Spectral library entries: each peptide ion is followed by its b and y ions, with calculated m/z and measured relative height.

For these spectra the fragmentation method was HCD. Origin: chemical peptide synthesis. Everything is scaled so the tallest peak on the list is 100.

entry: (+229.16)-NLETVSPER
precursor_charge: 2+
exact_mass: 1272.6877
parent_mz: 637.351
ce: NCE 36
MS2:
175.119|100 [y(1)]
304.162|1 [y(2)]
344.213|50 [b(1)]
401.214|19 [y(3)]
457.297|28 [b(2)]
488.246|16 [y(4)]
586.340|57 [b(3)]
587.315|12 [y(5)]
687.387|63 [b(4)]
688.362|49 [y(6)]
786.456|52 [b(5)]
817.405|30 [y(7)]
873.488|73 [b(6)]
930.489|34 [y(8)]
970.541|1 [b(7)]
1099.583|34 [b(8)]

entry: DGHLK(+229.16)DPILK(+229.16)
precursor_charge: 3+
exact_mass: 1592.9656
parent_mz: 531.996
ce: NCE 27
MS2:
310.115|13 [b(3)]
350.252|12 [y(4)^2]
376.276|14 [y(1)]
390.732|25 [b(5)^2]
423.199|5 [b(4)]
448.245|100 [b(6)^2]
489.360|22 [y(2)]
496.772|6 [b(7)^2]
553.314|17 [b(8)^2]
586.394|17 [y(6)^2]
602.444|4 [y(3)]
609.856|5 [b(9)^2]
642.936|12 [y(7)^2]
699.497|47 [y(4)]
814.524|7 [y(5)]
895.484|7 [b(6)]

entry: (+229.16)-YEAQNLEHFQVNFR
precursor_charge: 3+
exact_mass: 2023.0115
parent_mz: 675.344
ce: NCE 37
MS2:
175.119|42 [y(1)]
322.187|40 [y(2)]
393.234|12 [b(1)]
436.230|14 [y(3)]
474.246|31 [y(7)^2]
522.276|45 [b(2)]
535.299|20 [y(4)]
593.313|54 [b(3)]
607.804|25 [b(8)^2]
663.357|58 [y(5)]
681.338|5 [b(9)^2]
721.372|68 [b(4)]
745.367|13 [b(10)^2]
810.426|93 [y(6)]
835.415|100 [b(5)]
947.485|57 [y(7)]
948.499|60 [b(6)]
1076.527|32 [y(8)]
1077.541|74 [b(7)]
1189.611|5 [y(9)]

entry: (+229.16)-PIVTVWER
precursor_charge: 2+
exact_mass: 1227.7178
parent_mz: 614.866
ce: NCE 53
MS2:
175.119|100 [y(1)]
304.162|10 [y(2)]
327.223|7 [b(1)]
440.307|75 [b(2)]
490.241|8 [y(3)]
539.375|48 [b(3)]
589.309|5 [y(4)]
640.423|24 [b(4)]
690.357|3 [y(5)]
739.492|2 [b(5)]
789.425|2 [y(6)]
902.509|1 [y(7)]

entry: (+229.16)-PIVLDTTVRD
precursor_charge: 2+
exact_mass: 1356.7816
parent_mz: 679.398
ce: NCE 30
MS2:
290.146|4 [y(2)]
327.223|1 [b(1)]
389.214|3 [y(3)]
440.307|20 [b(2)]
490.262|2 [y(4)]
539.375|20 [b(3)]
591.310|100 [y(5)]
612.879|62 [b(9)^2]
652.460|11 [b(4)]
706.337|8 [y(6)]
767.486|80 [b(5)]
819.421|12 [y(7)]
868.534|5 [b(6)]
918.489|12 [y(8)]
969.582|8 [b(7)]
1031.573|4 [y(9)]
1068.650|3 [b(8)]

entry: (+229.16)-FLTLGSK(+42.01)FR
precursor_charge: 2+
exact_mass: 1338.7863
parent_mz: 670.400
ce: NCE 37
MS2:
175.119|72 [y(1)]
322.187|13 [y(2)]
377.239|100 [b(1)]
490.323|59 [b(2)]
492.293|7 [y(3)]
579.325|9 [y(4)]
591.370|61 [b(3)]
636.346|36 [y(5)]
704.454|28 [b(4)]
749.430|38 [y(6)]
761.476|35 [b(5)]
848.508|42 [b(6)]
850.478|82 [y(7)]
963.562|98 [y(8)]
1018.613|25 [b(7)]
1165.682|26 [b(8)]

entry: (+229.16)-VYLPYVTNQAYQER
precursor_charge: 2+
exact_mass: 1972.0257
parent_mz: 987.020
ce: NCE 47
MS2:
175.119|23 [y(1)]
304.162|4 [y(2)]
329.239|100 [b(1)]
432.220|2 [y(3)]
492.302|38 [b(2)]
595.283|2 [y(4)]
605.386|16 [b(3)]
666.321|2 [y(5)]
865.502|4 [b(5)]
1368.654|1 [y(11)]